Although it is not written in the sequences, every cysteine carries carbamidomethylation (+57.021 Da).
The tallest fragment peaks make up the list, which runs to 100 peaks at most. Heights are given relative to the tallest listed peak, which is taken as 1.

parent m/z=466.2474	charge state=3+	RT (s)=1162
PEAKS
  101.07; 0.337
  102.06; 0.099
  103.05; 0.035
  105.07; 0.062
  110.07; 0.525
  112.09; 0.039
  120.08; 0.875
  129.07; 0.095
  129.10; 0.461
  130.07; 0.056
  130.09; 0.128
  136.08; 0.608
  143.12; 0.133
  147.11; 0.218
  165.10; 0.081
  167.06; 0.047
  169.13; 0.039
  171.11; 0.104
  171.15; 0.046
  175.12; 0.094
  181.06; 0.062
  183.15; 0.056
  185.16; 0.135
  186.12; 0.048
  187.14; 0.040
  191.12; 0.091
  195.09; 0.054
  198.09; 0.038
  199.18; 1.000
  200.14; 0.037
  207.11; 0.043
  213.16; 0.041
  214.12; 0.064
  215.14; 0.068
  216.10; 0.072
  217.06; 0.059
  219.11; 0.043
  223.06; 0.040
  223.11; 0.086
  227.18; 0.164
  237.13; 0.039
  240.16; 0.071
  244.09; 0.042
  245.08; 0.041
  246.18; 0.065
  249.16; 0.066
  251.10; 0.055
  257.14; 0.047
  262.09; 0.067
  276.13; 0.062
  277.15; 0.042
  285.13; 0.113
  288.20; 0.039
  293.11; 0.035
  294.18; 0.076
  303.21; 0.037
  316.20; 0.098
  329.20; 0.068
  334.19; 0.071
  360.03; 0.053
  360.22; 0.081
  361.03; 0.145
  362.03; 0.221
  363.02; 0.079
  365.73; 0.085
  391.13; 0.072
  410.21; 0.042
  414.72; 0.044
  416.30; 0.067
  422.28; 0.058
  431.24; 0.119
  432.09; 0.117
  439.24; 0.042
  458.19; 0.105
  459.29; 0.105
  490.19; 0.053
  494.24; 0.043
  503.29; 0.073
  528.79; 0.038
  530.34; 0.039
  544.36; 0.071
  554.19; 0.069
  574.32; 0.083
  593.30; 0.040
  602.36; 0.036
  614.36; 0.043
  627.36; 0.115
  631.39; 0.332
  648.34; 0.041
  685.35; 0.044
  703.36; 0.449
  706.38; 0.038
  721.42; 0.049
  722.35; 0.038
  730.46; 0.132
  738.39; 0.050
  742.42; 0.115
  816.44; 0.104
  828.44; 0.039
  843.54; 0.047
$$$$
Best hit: M(ox)NEYLVSQLRK
Probability: 99%
Not ruled out: -
Modified residues: oxidation on M1
Precursor error: +1.7 ppm
Share of listed intensity explained: 29%
Bond coverage: 9 of 10
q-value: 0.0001
Order not fixed by the main ion series: M1-N2
Identified fragments:
immonium Y	136.08
y_1-H2O	129.10
immonium Q	101.07
y_5	631.39
y_1	147.11
y_6	730.46
y_1-NH3	130.09
immonium E	102.06
y_5++	316.20
y_6++	365.73
b_3	391.13
y_4	544.36
b_4	554.19
b_2	262.09
y_3	416.30
y_7++	422.28
b_4-CH4SO	490.19
y_7	843.54
y_5-NH3	614.36
immonium R-NH3	112.09
b_2-CH4SO	198.09
y_2	303.21
y_3-NH3++	200.14

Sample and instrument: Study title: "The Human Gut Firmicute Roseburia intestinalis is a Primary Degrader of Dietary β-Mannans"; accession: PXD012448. Sample species: Roseburia intestinalis L1-82. The digestion used trypsin. Fragment spectra were generated by HCD and measured on Q Exactive.